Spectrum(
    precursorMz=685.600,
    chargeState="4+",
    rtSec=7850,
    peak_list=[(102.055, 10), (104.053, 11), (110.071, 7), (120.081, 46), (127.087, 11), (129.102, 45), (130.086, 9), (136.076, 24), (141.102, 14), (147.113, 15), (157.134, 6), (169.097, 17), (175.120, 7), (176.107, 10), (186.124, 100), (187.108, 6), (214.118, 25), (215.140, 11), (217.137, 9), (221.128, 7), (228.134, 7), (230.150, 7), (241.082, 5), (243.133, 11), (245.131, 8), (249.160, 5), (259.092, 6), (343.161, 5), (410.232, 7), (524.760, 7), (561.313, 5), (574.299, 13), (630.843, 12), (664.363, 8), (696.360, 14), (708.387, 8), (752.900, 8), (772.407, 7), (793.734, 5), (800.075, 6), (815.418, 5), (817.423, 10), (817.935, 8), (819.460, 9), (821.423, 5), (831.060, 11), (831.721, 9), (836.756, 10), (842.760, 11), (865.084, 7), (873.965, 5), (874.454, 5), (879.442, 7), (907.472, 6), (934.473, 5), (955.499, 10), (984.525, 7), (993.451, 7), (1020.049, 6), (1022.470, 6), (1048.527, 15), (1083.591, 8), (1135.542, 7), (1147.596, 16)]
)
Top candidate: NVEEETKYIELMIVNDHLM(+15.99)FKK - 0.99
Monoisotopic mass: 2738.3659 Da
Backbone bonds with an ion: 14 of 21
Observed mass: 2738.371 Da
Residues the ladder does not order: N1-V2, E4-K7, L18-K21
Fragment annotation: 147.11 -> y1, 228.13 -> y5^3+, 819.46 -> y6, 410.23 -> y6^2+, 934.47 -> y7, 1048.53 -> y8, 524.76 -> y8^2+, 1147.60 -> y9, 574.30 -> y9^2+, 630.84 -> y10^2+, 696.36 -> y11^2+, 752.90 -> y12^2+, 817.42 -> y13^2+, 873.97 -> y14^2+, 955.50 -> y15^2+, 842.76 -> y20^3+, 214.12 -> b2, 343.16 -> b3, 993.45 -> b8, 865.08 -> b21^3+, 129.10 -> y1-H2O, 130.09 -> y1-NH3, 984.53 -> y8-CH4SO, 1083.59 -> y9-CH4SO, 664.36 -> y11-CH4SO^2+, 186.12 -> a2, 215.14 -> internal IE-CO, 217.14 -> internal LM-CO, 230.15 -> internal TK, 241.08 -> internal EE-H2O, 243.13 -> internal IE, 245.13 -> internal LM, 259.09 -> internal EE, 102.06 -> imm. E, 104.05 -> imm. M, 110.07 -> imm. H, 120.08 -> imm. F, 136.08 -> imm. Y

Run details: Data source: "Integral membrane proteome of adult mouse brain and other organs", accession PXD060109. The sample analysed here came from Mus musculus. Sample details: genotype: wild type; material: forebrain; extract: integral membrane fraction (carbonate-extracted); time: adult. The proteins underwent trypsin digestion.